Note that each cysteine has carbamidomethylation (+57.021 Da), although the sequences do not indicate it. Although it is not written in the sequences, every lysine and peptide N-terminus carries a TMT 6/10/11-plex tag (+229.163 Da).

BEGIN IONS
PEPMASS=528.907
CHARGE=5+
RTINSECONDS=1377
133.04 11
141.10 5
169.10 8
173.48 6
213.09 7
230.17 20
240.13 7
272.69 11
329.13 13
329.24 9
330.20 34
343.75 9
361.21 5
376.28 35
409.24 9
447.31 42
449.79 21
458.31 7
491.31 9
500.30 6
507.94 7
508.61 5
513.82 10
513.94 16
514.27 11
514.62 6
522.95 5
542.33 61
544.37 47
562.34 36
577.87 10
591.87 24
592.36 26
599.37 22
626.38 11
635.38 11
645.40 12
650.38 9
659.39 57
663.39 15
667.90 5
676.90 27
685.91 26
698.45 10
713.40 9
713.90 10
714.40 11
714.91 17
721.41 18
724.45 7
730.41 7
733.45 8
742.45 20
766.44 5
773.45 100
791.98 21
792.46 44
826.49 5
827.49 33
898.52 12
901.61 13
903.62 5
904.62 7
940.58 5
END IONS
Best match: VKPDQGVSTLVCPAAPN(deam)AK
Posterior probability: 99%
Alternative assignments: none
Explained intensity: 50%; Bonds covered: 15 of 18; Protein: Hydroxyproline-rich cell wall protein (CHLRE_16g693500v5, A0A2K3CSG2); Observed mass: 2639.499 Da; Residues whose order the peaks leave open: P3-D4, P13-A15
Fragment assignments:
m/z 542.33: b6²⁺
m/z 659.39: y4
m/z 447.31: y2
m/z 562.34: y3
m/z 376.28: y1
m/z 330.20: y4²⁺
m/z 676.90: b9-H2O²⁺
m/z 685.91: b9²⁺
m/z 591.87: b7²⁺
m/z 449.79: b4²⁺
m/z 791.98: b11²⁺
m/z 742.45: b10²⁺
m/z 230.17: cleaved tag
m/z 329.13: int CPA
m/z 898.52: y7
m/z 133.04: imm C(cam)
m/z 626.38: b8-H2O²⁺
m/z 635.38: b8²⁺
m/z 513.82: b5²⁺
m/z 343.75: b2²⁺
m/z 713.40: y5-NH3
m/z 329.24: b1
m/z 169.10: int PA
m/z 733.45: b10-H2O²⁺
m/z 213.09: int PD
m/z 240.13: int PAA
m/z 141.10: int PA-CO

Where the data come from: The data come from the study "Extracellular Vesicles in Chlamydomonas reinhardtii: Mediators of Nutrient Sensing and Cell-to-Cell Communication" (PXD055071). Material from Chlamydomonas reinhardtii was analysed. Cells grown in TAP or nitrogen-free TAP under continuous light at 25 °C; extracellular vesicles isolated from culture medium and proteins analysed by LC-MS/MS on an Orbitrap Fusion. Sample conditions: material: extracellular vesicles from culture medium. The peptides result from digestion with trypsin. Setup: Orbitrap Fusion, HCD.